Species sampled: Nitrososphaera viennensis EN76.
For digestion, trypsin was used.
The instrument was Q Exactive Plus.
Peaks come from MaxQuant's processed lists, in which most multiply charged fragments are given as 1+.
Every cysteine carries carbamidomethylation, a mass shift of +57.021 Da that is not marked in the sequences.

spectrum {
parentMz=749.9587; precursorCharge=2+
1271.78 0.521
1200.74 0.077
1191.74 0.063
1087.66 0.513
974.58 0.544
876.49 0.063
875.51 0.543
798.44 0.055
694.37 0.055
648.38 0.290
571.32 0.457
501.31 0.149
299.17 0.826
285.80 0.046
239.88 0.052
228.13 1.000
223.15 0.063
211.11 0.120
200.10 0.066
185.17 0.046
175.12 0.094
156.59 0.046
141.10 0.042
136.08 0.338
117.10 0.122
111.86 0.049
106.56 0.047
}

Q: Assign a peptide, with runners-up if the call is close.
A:
  VQAILVNLFGGIVR 0.99

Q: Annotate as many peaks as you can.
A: 175.12 = y1, 200.10 = internal QA, 211.11 = b2-NH3, 228.13 = b2, 299.17 = b3, 501.31 = y5, 648.38 = y6, 875.51 = y8, 974.58 = y9, 1087.66 = y10, 1200.74 = y11, 1271.78 = y12

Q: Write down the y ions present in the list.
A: y1, y5, y6, y8, y9, y10, y11 and y12.